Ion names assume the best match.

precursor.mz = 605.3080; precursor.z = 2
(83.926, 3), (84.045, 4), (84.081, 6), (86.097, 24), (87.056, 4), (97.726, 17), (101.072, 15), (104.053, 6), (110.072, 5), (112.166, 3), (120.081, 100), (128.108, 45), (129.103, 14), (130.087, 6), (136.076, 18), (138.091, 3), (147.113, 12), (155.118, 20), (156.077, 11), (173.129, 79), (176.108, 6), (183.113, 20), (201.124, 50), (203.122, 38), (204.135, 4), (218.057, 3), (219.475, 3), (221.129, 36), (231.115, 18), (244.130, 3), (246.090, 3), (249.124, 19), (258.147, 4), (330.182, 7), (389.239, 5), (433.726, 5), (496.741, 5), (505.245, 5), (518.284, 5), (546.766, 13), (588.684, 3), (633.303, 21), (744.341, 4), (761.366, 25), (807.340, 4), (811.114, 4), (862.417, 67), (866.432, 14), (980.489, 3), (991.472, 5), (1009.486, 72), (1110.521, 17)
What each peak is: 147.113 [y1], 389.239 [y3], 518.284 [y4], 633.303 [y5], 761.366 [y6], 862.417 [y7], 1009.486 [y8], 505.245 [y8^2+], 1110.521 [y9], 201.124 [b2], 129.103 [y1-18], 130.087 [y1-17], 258.147 [y2-18], 744.341 [y6-17], 991.472 [y8-18], 546.766 [y9-18^2+], 183.113 [b2-18], 330.182 [b3-18], 173.129 [a2], 221.129 [int. TF-28], 231.115 [int. TF-18], 249.124 [int. TF], 84.045 [immonium E-18], 84.081 [immonium K-17], 86.097 [immonium L/I], 101.072 [immonium Q], 120.081 [immonium F]
Best candidate: VTFTQDELEK 99%
Modified residues: none
Theoretical neutral mass: 1208.5925 Da
Precursor mass error: +7.4 ppm
Cleavages seen: 8 of 9
From protein: Malate dehydrogenase (NEMVEDRAFT_v1g248519, A7T1J0)
Position in protein: 221-230
Species: Nematostella vectensis
Neutral mass: 1208.601 Da
Peptide ends: one end was not made by the enzyme
Residues whose order the peaks leave open: L8-E9

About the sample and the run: Sample from Nematostella vectensis. Sample details: material: whole polyps (3 females pooled); strain: North Carolina population; treatment: control (20 °C, normal conditions). The digestion used trypsin. Fragmentation was carried out by HCD, with Q Exactive as the instrument.